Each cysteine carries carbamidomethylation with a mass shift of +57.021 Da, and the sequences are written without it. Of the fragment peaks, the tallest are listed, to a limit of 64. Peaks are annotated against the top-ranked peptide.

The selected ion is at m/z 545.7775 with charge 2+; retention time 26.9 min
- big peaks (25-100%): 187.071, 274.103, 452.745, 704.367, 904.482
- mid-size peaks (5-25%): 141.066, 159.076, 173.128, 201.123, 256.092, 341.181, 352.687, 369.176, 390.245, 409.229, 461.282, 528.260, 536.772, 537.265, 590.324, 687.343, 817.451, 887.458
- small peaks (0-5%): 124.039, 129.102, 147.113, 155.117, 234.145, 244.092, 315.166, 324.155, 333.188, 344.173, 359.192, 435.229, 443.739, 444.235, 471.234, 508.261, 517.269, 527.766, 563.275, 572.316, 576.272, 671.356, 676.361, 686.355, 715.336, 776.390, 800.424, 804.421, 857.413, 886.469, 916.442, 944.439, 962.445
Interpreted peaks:
ion	m/z
y1-H2O	129.102
y1	147.113
a2	159.076
internal SI-CO	173.128
b2	187.071
internal SI	201.123
y2	234.145
internal NE	244.092
b3-H2O	256.092
b3	274.103
internal SIN	315.166
y6-NH3++	344.173
y6++	352.687
b4-H2O	369.176
y3	390.245
y7++	409.229
y8-H2O++	443.739
y8-NH3++	444.235
y8++	452.745
y4	461.282
internal NEAR	471.234
y9-H2O++	508.261
y9++	517.269
p-H2O++	536.772
p-NH3++	537.265
y5-H2O	572.316
y5	590.324
y6-H2O	686.355
y6-NH3	687.343
y6	704.367
y7-NH3	800.424
y7	817.451
b8	857.413
y8-H2O	886.469
y8-NH3	887.458
y8	904.482
a9	916.442
b9	944.439
Candidate: GESINEARSK (very strong, 99%)
Modified residues: none; Calculated monoisotopic mass: 1089.5415 Da; Precursor mass error: -0.9 ppm; Bonds covered: 9 of 9; Source protein: Kinesin-like protein KIF6 (KIF6, Q6ZMV9); Location: 593-602; Neutral mass: 1089.540 Da; Order taken from the database: none

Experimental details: The specimen is from Homo sapiens. Frag. method: HCD.